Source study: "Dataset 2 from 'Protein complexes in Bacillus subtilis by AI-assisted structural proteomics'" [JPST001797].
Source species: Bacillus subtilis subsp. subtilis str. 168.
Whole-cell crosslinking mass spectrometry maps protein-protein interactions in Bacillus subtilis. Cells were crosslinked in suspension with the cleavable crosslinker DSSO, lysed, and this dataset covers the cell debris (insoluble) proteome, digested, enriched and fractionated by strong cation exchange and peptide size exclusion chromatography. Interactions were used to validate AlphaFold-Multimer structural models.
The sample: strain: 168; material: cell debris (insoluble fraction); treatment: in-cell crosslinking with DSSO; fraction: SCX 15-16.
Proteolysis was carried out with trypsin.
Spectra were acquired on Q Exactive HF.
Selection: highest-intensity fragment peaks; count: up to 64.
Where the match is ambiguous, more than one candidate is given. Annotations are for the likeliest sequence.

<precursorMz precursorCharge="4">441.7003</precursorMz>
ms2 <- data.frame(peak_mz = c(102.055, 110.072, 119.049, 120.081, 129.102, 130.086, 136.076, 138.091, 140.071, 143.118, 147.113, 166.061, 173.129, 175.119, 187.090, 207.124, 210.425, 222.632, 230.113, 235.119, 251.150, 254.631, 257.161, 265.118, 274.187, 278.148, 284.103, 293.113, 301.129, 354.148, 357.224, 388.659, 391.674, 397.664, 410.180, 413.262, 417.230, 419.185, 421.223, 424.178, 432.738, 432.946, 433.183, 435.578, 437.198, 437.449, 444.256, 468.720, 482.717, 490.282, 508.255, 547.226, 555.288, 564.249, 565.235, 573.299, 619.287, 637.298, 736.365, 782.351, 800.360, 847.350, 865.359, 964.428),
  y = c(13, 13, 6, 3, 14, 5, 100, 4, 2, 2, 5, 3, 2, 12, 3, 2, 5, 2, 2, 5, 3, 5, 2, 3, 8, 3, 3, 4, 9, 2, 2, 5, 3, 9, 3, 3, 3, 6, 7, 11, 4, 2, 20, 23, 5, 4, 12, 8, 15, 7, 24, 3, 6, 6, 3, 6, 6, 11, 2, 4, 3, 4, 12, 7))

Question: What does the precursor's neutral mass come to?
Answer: A neutral mass of 1762.772 Da follows from (m/z − 1.00728) × 4.

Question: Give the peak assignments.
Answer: 175.119 = y1 | 274.187 = y2 | 421.223 = y3 | 508.255 = y4 | 254.631 = y4^2 | 637.298 = y5 | 800.360 = y6 | 301.129 = b2 | 354.148 = b6^2 | 397.664 = b7^2 | 865.359 = b8 | 433.183 = b8^2 | 964.428 = b9 | 482.717 = b9^2 | 564.249 = b10^2 | 257.161 = y2-17 | 357.224 = y3-64 | 444.256 = y4-64 | 222.632 = y4-64^2 | 573.299 = y5-64 | 619.287 = y5-18 | 736.365 = y6-64 | 782.351 = y6-18 | 391.674 = y6-18^2 | 388.659 = b7-18^2 | 847.350 = b8-18 | 424.178 = b8-18^2 | 437.198 = precursor-18^4 | 207.124 = HP-28 internal | 235.119 = HP internal | 265.118 = YE-28 internal | 293.113 = YE internal | 565.235 = PHGDSA internal | 102.055 = imm(E) | 110.072 = imm(H) | 136.076 = imm(Y) | 437.449 = precursor-18^4+i

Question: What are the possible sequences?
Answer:
#1 YHPHGDSAVYESM[Oxidation]VR, probability 0.99

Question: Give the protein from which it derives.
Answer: DNA gyrase subunit A (gyrA, P05653), residues 78 to 92.

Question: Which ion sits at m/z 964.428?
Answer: That peak, m/z 964.428, is b9: the first 9 residues (YHPHGDSAV), charge 1+.

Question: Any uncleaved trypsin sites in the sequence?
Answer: Missed cleavages: none.